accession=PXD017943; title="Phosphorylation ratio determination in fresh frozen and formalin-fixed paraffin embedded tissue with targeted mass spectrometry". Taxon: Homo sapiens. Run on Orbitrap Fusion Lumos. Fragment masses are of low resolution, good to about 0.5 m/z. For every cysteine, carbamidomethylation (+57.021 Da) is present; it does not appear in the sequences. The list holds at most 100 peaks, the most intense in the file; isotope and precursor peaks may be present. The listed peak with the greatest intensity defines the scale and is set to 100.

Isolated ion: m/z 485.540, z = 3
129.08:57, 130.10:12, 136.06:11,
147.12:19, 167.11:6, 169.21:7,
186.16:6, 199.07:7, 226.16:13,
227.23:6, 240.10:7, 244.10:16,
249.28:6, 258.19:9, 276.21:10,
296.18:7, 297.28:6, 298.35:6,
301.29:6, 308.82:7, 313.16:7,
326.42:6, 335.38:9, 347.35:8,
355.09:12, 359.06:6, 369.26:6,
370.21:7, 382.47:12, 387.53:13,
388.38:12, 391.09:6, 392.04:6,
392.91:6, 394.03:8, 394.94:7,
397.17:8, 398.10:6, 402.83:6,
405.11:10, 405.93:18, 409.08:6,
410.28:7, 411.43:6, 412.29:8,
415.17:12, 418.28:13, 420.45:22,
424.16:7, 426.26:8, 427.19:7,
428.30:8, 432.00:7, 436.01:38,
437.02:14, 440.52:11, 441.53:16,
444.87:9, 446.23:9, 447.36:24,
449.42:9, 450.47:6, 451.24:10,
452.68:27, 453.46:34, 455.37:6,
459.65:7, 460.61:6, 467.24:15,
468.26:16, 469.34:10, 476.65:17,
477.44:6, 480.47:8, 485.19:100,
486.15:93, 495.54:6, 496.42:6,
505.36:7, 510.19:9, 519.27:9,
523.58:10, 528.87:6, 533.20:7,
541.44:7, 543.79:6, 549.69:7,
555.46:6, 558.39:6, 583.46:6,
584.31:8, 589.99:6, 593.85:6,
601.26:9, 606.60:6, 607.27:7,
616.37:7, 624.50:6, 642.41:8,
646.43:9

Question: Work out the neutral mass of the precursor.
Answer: 1453.598 Da, from (m/z − 1.00728) × 3.

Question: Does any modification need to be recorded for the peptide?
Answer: Yes, record phosphorylation on S7.

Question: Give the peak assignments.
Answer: 147.12 y1 +K | 276.21 y2 +E | 405.11 y3 +E | 519.27 y4 +N | 616.37 y5 +P | 601.26 b5 | 420.45 b7^2 +AS(+79.97) | 129.08 y1-H2O | 452.68 precursor-H3PO4^3

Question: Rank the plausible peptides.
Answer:
- KLDEDAS(+79.97)PNEEK | confident, 99%

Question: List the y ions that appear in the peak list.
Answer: y1, y2, y3, y4 and y5.

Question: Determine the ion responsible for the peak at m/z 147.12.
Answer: m/z 147.12 is labelled y1, which refers to the last residue (K), charge 1+.